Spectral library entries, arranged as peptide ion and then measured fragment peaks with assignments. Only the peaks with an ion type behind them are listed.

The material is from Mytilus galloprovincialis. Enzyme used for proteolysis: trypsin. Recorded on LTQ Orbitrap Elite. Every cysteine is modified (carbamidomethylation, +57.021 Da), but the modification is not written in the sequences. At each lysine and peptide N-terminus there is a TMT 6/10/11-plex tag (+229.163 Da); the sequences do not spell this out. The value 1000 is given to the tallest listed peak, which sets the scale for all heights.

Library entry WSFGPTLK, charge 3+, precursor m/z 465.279
120.081:770 [imm(F)]
155.082:23 [internal GP]
159.092:29 [imm(W)]
230.170:750 [intact tag]
359.250:27 [y1-17]
376.276:996 [y1]
388.254:180 [a1]
416.249:394 [b1]
475.287:220 [a2]
485.270:193 [b2-18]
489.360:374 [y2]
503.281:1000 [b2]
572.396:83 [y3-18]
590.406:173 [y3]
622.355:254 [a3]
632.340:32 [b3-18]
650.349:274 [b3]
669.448:57 [y4-18]
679.378:49 [a4]
707.371:409 [b4]
726.472:89 [y5-18]
Estimated confidence: very high

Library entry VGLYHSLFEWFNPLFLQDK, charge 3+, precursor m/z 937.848
110.071:476 [imm(H)]
120.081:282 [imm(F)]
159.092:190 [imm(W)]
230.170:483 [intact tag]
376.275:400 [y1]
443.754:255 [b6^2+]
471.349:194 [a3]
491.303:348 [y2]
499.345:397 [b3]
619.359:345 [y3]
662.407:1000 [b4]
732.447:230 [y4]
799.464:155 [b5]
879.512:217 [y5]
886.498:247 [b6]
1089.643:290 [y7]
Estimated confidence: very high

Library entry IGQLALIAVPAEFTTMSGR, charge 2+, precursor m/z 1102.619
141.102:41 [internal PA-28]
158.093:48 [y1-17]
169.098:85 [internal PA]
175.119:173 [y1]
185.129:59 [internal LA]
186.088:63 [internal GQ]
230.170:1000 [intact tag]
298.140:175 [internal PAE]
298.212:137 [internal LAL]
299.171:97 [internal GQL]
302.147:101 [y3-17]
315.259:262 [a1]
343.254:220 [b1]
370.209:50 [internal GQLA]
400.275:187 [b2]
450.216:56 [y4]
500.339:215 [a3]
528.334:498 [b3]
551.258:39 [y5]
613.423:248 [a4]
641.417:420 [b4]
647.304:45 [internal PAEFTT]
684.461:102 [a5]
712.455:583 [b5]
797.543:61 [a6]
799.375:126 [y7]
825.539:461 [b6]
938.621:221 [b7]
1009.660:165 [b8]
1079.488:50 [y10-17]
1096.507:452 [y10]
1108.720:97 [b9]
1266.611:272 [y12]
1379.693:92 [y13]
1563.804:145 [y15]
Estimated confidence: very high